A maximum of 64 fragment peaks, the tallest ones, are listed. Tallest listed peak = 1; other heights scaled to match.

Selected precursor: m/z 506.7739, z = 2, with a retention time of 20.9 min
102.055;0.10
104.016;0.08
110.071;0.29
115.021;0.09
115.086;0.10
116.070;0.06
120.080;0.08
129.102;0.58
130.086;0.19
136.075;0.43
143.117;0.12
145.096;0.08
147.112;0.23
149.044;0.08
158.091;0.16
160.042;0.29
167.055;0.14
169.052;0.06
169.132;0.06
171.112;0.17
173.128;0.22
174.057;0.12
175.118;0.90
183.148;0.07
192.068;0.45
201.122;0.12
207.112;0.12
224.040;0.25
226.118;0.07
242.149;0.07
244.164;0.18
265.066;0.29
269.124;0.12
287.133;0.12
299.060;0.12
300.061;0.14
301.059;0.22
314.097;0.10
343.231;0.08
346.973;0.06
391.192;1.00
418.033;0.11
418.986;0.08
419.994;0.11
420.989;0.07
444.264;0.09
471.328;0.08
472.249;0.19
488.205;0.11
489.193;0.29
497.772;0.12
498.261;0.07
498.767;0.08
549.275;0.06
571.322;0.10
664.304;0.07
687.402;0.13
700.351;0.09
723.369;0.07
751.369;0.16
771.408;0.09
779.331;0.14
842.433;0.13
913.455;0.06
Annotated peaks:
y1 +R 175.12
y4 +PAE 472.25
y5 +V 571.32
y8 +AAE 842.43
b2 +VA 171.11
b3 +A 242.15
y1-NH3 158.09
y2-NH3 287.13
a2 143.12
p-H2O²⁺ 497.77
p-NH3²⁺ 498.26
immonium E 102.06
p-NH3²⁺ iso1 498.77
Assignment: VAAAEVPAER
ID confidence: 99%
Alternatives: none found
Theoretical neutral mass: 1011.5349 Da
Precursor error: -1.6 ppm
Explained intensity: 22%
Bond coverage: 5 of 9
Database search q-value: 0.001
Measured neutral mass: 1011.533 Da

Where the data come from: Digestion: trypsin. Acquisition instrument: Q Exactive HF.